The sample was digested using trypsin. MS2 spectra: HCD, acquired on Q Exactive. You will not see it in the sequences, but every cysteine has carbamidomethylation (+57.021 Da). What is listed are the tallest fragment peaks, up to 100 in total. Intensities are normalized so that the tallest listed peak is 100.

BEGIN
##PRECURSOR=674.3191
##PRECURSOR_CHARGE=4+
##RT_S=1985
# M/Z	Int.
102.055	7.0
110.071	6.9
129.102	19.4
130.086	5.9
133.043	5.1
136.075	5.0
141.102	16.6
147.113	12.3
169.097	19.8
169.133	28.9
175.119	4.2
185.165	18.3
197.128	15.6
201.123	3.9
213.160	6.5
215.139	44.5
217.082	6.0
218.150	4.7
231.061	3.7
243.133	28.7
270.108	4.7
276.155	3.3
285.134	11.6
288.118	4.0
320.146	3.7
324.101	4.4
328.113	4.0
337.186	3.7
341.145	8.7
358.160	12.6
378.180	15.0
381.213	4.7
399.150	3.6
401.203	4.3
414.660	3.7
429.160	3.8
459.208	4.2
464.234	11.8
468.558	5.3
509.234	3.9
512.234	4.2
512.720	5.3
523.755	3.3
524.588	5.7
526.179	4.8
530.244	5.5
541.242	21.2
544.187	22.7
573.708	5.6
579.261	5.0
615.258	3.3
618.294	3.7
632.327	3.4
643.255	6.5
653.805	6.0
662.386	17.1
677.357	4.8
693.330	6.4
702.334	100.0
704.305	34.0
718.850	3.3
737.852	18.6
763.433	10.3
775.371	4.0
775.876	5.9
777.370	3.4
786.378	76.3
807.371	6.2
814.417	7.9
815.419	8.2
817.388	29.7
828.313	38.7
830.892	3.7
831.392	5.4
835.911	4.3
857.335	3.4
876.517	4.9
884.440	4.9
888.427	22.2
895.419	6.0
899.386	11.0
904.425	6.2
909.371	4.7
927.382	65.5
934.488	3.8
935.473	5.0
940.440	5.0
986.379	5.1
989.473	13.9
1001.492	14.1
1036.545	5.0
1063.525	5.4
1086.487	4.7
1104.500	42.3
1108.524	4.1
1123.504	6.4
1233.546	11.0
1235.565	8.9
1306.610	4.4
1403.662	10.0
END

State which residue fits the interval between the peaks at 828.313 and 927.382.
The observed gap, 99.069, agrees with the residue mass of valine (V), 99.068.

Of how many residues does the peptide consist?
It has 25 residues.

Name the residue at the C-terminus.
Lysine (K)

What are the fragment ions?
{"y1 +K": 147.113, "y2 +E": 276.155, "y4 +TS": 464.234, "y5 +D": 579.261, "y7 +EV": 807.371, "y8 +K": 935.473, "y9 +Q": 1063.525, "y11 +GD": 1235.565, "y11^2": 618.294, "y12 +A": 1306.610, "y12^2": 653.805, "y13 +P": 1403.662, "y13^2": 702.334, "y13^3": 468.558, "y14^2 +A": 737.852, "y15^2 +P": 786.378, "y15^3": 524.588, "y16^2 +V": 835.911, "y17^2 +P": 884.440, "b2 +FH": 285.134, "b7": 828.313, "b7^2": 414.660, "b8 +V": 927.382, "b9^2 +P": 512.720, "b10 +V": 1123.504, "y1-18": 129.102, "y1-17": 130.086, "y9-17^2": 523.755, "y13-18^2": 693.330, "y15-18^2": 777.370, "b8-18": 909.371, "a8": 899.386, "internal PAPA": 337.186, "internal PAGD": 341.145, "internal PDTD": 429.160, "internal PAPAGD": 509.234, "internal PDTDD": 544.187, "internal PDTDDV": 643.255, "imm(E)": 102.055, "imm(H)": 110.071}

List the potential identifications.
FHPDTDDVPVPAPAGDQKEVDTSEK
Confidence in the match: 0.99

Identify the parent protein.
Nucleobindin-1 (NUCB1, Q02818), residues 422 to 446.

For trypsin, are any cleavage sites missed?
Missed cleavage count: 1; located after K18.